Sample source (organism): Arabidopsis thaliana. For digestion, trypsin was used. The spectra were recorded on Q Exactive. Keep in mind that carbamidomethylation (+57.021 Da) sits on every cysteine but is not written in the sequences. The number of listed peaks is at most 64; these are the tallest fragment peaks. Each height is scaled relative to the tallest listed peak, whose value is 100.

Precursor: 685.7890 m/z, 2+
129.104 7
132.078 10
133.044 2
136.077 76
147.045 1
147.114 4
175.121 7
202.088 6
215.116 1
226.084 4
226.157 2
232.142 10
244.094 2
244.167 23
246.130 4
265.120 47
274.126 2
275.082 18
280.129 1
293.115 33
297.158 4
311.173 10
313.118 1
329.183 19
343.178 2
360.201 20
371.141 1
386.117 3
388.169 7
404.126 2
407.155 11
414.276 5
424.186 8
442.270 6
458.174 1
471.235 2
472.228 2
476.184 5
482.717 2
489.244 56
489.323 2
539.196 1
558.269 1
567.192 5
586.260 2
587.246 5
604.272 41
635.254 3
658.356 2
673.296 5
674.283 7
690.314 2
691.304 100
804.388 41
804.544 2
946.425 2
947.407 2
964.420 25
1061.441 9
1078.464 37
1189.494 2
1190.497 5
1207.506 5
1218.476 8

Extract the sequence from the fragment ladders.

Precursor m/z 685.7890, charge 2+, neutral mass 1369.563 Da.

From a start of water plus a proton (19.018), the y ions read from the C-terminal end:
y1 175.121: +156.103 = R
y2 232.142: +57.021 = G
y3 360.201: +128.059 = Q
y4 489.244: +129.043 = E
y5 604.272: +115.028 = perhaps D
y6 691.304: +87.032 = S
y7 804.388: +113.084 = L/I
y8 964.420: +160.032 = C(+57.02)
y9 1078.464: +114.044 = N
y10 1207.506: +129.042 = E
Interval from the last y ion to the full peptide (MH+): 163.06 = Y

Series: b; read from: N-terminus; start: a proton (1.007):
b2 293.115: +292.108 = a mass that would fit E + Y
b3 407.155: +114.040 = N
b4 567.192: +160.037 = C(+57.02)

Together the steps give YENCLS[115.028]EQGR, with each open stretch written as its mass. L is written for L/I.

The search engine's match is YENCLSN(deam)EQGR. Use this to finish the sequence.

N(deam) accounts for the 115.028 gap (calc. 115.027).
The whole peptide comes to 1369.557 Da, against 1369.563 measured.

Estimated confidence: 0.99
Ion assignments:
ion	m/z
y6	691.304
Y immonium	136.077
y4	489.244
a2	265.120
y7	804.388
y5	604.272
y9	1078.464
b2	293.115
y8	964.420
y3	360.201
internal-NC	275.082
b3	407.155
y2	232.142
y9-NH3	1061.441
y6-NH3	674.283
y1	175.121
internal-NCL	388.169
y5-NH3	587.246
internal-CLSN(deam)	476.184
y10	1207.506
y6-H2O	673.296
b4	567.192
internal-EN-H2O	226.084
internal-CL-CO	246.130
internal-ENC-H2O	386.117
C(cam) immonium	133.044
y5-H2O	586.260
internal-ENC	404.126
y10-H2O	1189.494
y3-NH3	343.178
y8 2+	482.717
y4-H2O	471.235
internal-EN	244.094
internal-CL	274.126
a4	539.196
y2-NH3	215.116